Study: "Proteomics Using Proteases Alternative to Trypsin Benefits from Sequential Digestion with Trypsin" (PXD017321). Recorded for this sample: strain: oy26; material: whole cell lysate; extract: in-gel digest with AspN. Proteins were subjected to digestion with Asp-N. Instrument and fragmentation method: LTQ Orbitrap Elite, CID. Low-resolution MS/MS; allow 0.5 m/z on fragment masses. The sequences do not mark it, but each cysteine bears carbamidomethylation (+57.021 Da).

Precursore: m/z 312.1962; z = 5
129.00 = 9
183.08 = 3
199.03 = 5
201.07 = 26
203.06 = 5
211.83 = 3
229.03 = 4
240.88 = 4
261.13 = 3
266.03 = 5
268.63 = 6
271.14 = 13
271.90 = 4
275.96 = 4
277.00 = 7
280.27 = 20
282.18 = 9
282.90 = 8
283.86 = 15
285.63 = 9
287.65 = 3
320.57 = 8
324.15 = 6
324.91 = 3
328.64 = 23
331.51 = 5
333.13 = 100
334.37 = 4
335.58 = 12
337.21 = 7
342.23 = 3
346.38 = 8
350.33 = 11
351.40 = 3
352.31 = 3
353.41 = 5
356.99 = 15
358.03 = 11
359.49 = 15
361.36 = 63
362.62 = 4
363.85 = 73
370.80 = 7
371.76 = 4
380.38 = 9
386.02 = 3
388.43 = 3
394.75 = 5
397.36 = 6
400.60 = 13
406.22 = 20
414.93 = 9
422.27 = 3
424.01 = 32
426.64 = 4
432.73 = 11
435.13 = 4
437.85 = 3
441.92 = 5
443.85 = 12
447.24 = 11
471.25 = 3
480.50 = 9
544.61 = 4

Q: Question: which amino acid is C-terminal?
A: K, lysine.

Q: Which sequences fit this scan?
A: DLIKKISSIHKFK
Confidence in the match: high

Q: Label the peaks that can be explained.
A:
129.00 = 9 n/a
183.08 = 3 n/a
199.03 = 5 n/a
201.07 = 26 a2
203.06 = 5 n/a
211.83 = 3 n/a
229.03 = 4 b2
240.88 = 4 n/a
261.13 = 3 n/a
266.03 = 5 n/a
268.63 = 6 n/a
271.14 = 13 n/a
271.90 = 4 n/a
275.96 = 4 n/a
277.00 = 7 n/a
280.27 = 20 y4++
282.18 = 9 n/a
282.90 = 8 n/a
283.86 = 15 n/a
285.63 = 9 n/a
287.65 = 3 n/a
320.57 = 8 n/a
324.15 = 6 n/a
324.91 = 3 n/a
328.64 = 23 n/a
331.51 = 5 n/a
333.13 = 100 n/a
334.37 = 4 n/a
335.58 = 12 n/a
337.21 = 7 n/a
342.23 = 3 b3
346.38 = 8 n/a
350.33 = 11 n/a
351.40 = 3 n/a
352.31 = 3 n/a
353.41 = 5 n/a
356.99 = 15 n/a
358.03 = 11 n/a
359.49 = 15 n/a
361.36 = 63 n/a
362.62 = 4 n/a
363.85 = 73 n/a
370.80 = 7 n/a
371.76 = 4 n/a
380.38 = 9 y6++
386.02 = 3 n/a
388.43 = 3 n/a
394.75 = 5 n/a
397.36 = 6 n/a
400.60 = 13 n/a
406.22 = 20 y10+++
414.93 = 9 n/a
422.27 = 3 y3
424.01 = 32 y7++
426.64 = 4 n/a
432.73 = 11 n/a
435.13 = 4 n/a
437.85 = 3 n/a
441.92 = 5 n/a
443.85 = 12 n/a
447.24 = 11 n/a
471.25 = 3 n/a
480.50 = 9 y8++
544.61 = 4 n/a